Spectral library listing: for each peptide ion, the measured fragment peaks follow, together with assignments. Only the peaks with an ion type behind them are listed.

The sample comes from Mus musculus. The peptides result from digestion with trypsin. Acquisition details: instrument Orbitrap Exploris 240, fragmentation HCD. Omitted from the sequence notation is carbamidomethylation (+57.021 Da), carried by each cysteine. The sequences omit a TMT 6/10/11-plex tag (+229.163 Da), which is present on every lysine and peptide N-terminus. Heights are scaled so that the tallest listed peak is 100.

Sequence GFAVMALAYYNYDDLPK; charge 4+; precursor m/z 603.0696
473.33 <100> = y2;
136.08 <55> = immonium Y;
806.44 <43> = b6;
376.28 <36> = y1;
735.41 <34> = b5;
237.17 <28> = y2++;
505.30 <21> = b3;
990.56 <17> = b8;
230.17 <15> = tag ion;
919.53 <15> = b7;
120.08 <10> = immonium F;
278.11 <10> = int YN;
250.12 <7> = int YN-CO;
586.41 <7> = y3;
701.44 <5> = y4;
434.26 <5> = b2;
816.46 <4> = y5;
299.14 <4> = int YY-CO;
185.13 <4> = int AL;
1153.62 <4> = b9;
327.13 <4> = int YY;
394.12 <4> = int YDD;
441.18 <4> = int YYN;
235.11 <3> = int AY;
508.17 <3> = int NYDD;
207.11 <3> = int AY-CO;
979.53 <3> = y6;
477.30 <2> = a3;
157.13 <2> = int AL-CO;
707.41 <2> = a5
Probability: 99%

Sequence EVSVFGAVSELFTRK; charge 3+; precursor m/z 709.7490
120.08 <100> = immonium F;
230.17 <83> = tag ion;
458.28 <67> = b2;
376.27 <48> = y1;
359.21 <45> = b1;
644.38 <42> = b4;
545.31 <32> = b3;
919.51 <30> = b7;
447.29 <29> = y5++;
848.47 <27> = b6;
616.39 <26> = y3-NH3;
835.98 <24> = y13++ isotope;
763.46 <23> = y4-NH3;
1484.85 <22> = y11 isotope;
331.22 <21> = a1;
1336.78 <19> = y10;
1110.65 <18> = y7 isotope;
791.45 <17> = b5;
1483.85 <16> = y11;
704.08 <16> = precursor-NH3+++;
1109.65 <15> = y7;
555.33 <15> = y7++;
835.48 <14> = y13++;
430.29 <13> = a2;
1092.62 <13> = y7-NH3
Probability: 90%

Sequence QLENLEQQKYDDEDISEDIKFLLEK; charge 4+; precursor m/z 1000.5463
674.95 <100> = y7++;
230.17 <90> = tag ion;
996.54 <44> = precursor-NH3++++ isotope;
996.29 <41> = precursor-NH3++++;
618.40 <39> = y3;
1326.14 <38> = b18++;
1104.05 <38> = b14++;
358.23 <37> = b1;
982.01 <34> = b12++;
924.50 <34> = b11++;
376.28 <33> = y1;
878.55 <31> = y5;
731.49 <27> = y4;
897.04 <26> = y11++;
600.35 <24> = b3;
785.45 <23> = b9++;
505.32 <23> = y2;
956.52 <22> = b6;
1019.08 <19> = y13++;
714.40 <19> = b4;
1076.59 <17> = y14++;
1041.21 <14> = b20+++;
471.31 <14> = b2;
1214.65 <14> = y24+++;
827.48 <14> = b5;
866.98 <13> = b10++;
996.04 <11> = precursor-H2O++++;
840.50 <11> = y10++;
1084.58 <10> = b7;
330.23 <10> = a1;
1134.11 <10> = y15++;
1127.92 <10> = b22+++;
732.47 <9> = y8++;
1090.23 <9> = b21+++;
1212.64 <8> = b8;
1165.62 <8> = b23+++;
1235.81 <8> = y6;
1208.63 <7> = b24+++;
1317.62 <7> = b18-NH3++;
1046.53 <7> = b13++;
120.08 <6> = immonium F
Probability: 99%

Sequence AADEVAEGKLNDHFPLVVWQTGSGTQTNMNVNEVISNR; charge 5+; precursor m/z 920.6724
653.01 <100> = b14+++ isotope;
831.43 <99> = y7;
836.45 <87> = b12++;
978.51 <72> = b14++;
376.19 <71> = y3;
722.72 <69> = b16+++;
652.68 <67> = b14+++;
755.75 <67> = b17+++;
904.98 <64> = b13++;
1044.54 <63> = y9;
788.77 <62> = b18+++;
603.66 <59> = b13+++;
489.28 <58> = y4;
1183.15 <49> = b18++ isotope;
159.09 <45> = immonium W;
1133.62 <42> = b17++ isotope;
893.82 <40> = b20+++ isotope;
588.35 <40> = y5;
110.07 <39> = immonium H;
930.50 <38> = y8;
717.39 <31> = y6;
1182.65 <30> = b18++;
915.47 <29> = b7;
230.17 <29> = tag ion;
1289.63 <28> = y11;
685.36 <27> = b15+++ isotope;
1175.58 <26> = y10;
310.21 <25> = int PLV;
211.14 <24> = int PL;
175.12 <24> = y1;
1133.12 <22> = b17++;
1391.67 <22> = y12 isotope;
1083.58 <21> = b16++;
1390.67 <19> = y12;
487.27 <19> = b3;
893.48 <19> = b20+++;
685.03 <18> = b15+++;
120.08 <17> = immonium F;
1158.56 <17> = y10-NH3;
616.31 <15> = b4;
715.38 <13> = b5;
1027.52 <13> = y9-NH3;
183.15 <13> = int PL-CO;
230.11 <13> = int QT;
343.16 <12> = int LND
Probability: 99%